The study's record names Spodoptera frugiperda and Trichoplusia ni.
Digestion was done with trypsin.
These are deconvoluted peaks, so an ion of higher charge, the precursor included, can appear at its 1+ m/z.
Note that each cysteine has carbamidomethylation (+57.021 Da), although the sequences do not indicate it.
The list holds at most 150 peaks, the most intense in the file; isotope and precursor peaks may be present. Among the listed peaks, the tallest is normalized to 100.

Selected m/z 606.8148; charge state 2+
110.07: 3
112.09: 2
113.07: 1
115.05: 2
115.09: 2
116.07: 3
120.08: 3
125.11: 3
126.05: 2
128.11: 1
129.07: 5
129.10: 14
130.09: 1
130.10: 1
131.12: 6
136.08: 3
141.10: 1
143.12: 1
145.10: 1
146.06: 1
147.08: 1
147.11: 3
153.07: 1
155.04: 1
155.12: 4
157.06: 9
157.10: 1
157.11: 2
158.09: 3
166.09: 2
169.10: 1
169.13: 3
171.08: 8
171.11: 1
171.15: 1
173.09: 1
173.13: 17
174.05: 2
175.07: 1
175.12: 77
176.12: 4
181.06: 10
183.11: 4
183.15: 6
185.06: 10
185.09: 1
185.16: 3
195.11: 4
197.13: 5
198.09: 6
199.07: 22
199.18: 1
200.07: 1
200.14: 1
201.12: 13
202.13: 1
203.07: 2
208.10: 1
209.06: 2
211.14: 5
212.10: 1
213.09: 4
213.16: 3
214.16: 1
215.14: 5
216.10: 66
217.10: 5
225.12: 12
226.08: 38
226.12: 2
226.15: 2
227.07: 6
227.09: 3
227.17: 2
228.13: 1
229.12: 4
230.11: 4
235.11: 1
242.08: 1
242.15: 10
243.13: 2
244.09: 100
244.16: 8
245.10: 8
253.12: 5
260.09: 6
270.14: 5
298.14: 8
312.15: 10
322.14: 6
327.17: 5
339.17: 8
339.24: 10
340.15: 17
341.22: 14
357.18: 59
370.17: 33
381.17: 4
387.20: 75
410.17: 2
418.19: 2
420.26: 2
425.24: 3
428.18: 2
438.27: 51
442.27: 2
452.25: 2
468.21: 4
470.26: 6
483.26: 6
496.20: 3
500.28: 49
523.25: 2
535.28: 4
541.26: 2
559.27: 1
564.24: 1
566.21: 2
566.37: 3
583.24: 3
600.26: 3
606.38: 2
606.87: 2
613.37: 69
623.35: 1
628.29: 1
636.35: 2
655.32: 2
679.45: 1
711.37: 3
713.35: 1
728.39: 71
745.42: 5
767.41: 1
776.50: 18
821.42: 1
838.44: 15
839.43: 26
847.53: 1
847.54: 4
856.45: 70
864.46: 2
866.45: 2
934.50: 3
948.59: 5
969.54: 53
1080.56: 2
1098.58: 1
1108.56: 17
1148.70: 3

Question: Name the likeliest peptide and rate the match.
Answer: NELQDILPDR (very high, 99%)

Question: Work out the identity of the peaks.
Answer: 175.12 y1; 387.20 y3; 500.28 y4; 613.37 y5; 728.39 y6; 856.45 y7; 969.54 y8; 1098.58 y9; 244.09 b2; 357.18 b3; 600.26 b5; 713.35 b6; 157.11 y1-H2O; 158.09 y1-NH3; 370.17 y3-NH3; 483.26 y4-NH3; 711.37 y6-NH3; 838.44 y7-H2O; 839.43 y7-NH3; 1080.56 y9-H2O; 226.08 b2-H2O; 227.07 b2-NH3; 339.17 b3-H2O; 340.15 b3-NH3; 468.21 b4-NH3; 583.24 b5-NH3; 216.10 a2; 183.15 int LP-CO; 185.09 int PD-CO; 199.18 int IL-CO; 201.12 int DI-CO; 211.14 int LP; 213.09 int PD; 214.16 int LQ-CO; 227.17 int IL; 229.12 int DI; 242.15 int LQ; 470.26 int LQDI; 112.09 imm R-NH3; 176.12 y1 13C; 202.13 int DI-CO 13C; 217.10 a2 13C; 245.10 b2 13C

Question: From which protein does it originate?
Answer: Large ribosomal subunit protein mL46 (SFRICE_002161, A0A2H1W792, Spodoptera frugiperda), residues 235 to 244; number of other genes with the same peptide: 1.